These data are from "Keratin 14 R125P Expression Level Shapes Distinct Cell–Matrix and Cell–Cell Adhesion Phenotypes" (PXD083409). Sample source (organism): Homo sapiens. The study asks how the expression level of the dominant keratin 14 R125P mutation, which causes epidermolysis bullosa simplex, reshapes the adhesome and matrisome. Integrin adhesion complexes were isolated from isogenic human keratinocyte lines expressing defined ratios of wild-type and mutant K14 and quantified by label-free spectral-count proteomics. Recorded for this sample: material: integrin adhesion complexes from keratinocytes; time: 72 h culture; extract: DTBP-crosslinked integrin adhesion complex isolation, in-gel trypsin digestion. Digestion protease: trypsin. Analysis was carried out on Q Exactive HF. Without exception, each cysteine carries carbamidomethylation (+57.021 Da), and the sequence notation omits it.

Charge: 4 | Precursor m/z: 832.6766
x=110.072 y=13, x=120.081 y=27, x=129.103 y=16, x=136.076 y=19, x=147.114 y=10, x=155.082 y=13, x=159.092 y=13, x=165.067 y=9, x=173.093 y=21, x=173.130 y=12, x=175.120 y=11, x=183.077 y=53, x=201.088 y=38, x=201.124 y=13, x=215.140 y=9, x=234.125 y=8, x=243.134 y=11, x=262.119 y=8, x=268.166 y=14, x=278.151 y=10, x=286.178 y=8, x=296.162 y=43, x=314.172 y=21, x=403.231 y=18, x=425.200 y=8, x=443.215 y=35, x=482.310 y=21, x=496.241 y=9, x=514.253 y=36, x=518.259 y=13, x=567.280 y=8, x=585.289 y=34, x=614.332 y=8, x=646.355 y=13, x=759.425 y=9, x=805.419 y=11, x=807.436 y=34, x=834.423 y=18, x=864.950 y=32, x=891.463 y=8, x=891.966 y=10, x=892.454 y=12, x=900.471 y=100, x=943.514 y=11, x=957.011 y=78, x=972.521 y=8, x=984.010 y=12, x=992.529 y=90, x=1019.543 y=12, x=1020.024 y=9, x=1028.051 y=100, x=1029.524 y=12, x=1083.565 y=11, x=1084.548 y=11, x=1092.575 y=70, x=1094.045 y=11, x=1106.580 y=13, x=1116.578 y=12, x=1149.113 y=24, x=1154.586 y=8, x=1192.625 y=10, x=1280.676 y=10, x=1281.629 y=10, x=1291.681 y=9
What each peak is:
175.120,y1 +R
482.310,y4 +PPL
972.521,y10
1116.578,y12 +GS
1029.524,y32^3
155.082,b2 +GP
1281.629,b13
120.081,imm. F
136.076,imm. Y
Hits:
1. GPSPRPPATAYDAPASAFGSSLLGSGGSAFAPPLR (60%)
2. other (40%)